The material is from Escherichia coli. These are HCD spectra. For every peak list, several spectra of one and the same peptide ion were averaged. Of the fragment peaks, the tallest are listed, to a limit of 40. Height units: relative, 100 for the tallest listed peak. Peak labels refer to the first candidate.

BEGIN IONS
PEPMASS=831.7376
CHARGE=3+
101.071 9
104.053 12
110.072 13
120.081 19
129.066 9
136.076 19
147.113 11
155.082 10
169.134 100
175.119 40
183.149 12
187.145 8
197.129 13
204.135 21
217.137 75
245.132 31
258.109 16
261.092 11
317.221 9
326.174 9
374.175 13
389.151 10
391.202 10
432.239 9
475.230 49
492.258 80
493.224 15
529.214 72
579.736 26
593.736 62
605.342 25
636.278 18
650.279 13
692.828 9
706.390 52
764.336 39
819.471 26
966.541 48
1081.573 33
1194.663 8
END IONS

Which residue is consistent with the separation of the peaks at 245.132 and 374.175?
The distance between the peaks is 129.043, which fits the residue mass of glutamate (E), 129.043.

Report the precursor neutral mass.
Result 2492.191 Da; calc: (m/z − 1.00728) × 3.

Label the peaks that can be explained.
175.12  y(1) +R
492.26  y(4) +PGY
605.34  y(5) +L
706.39  y(6) +T
819.47  y(7) +L
966.54  y(8) +F
1081.57  y(9) +D
1194.66  y(10) +I
245.13  b(2) +LM
374.18  b(3) +E
475.23  y(4)-NH3
217.14  a(2)
155.08  internal-PG
258.11  internal-EQ
261.09  internal-ME
389.15  internal-MEQ
101.07  immonium Q
104.05  immonium M
120.08  immonium F
136.08  immonium Y

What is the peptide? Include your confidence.
LMEQITTSDELIDFLTLPGYR plus a potassium ion in place of a proton (+37.956 Da), site not determined
How sure: confident, 99%
Next best: none

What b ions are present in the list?
b2 and b3.

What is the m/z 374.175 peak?
m/z 374.175: b(3), the first 3 residues (LME), charge 1+.

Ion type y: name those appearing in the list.
y1, y4, y5, y6, y7, y8, y9 and y10.

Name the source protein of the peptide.
Malate synthase A (aceB, P08997), residues 510 to 530.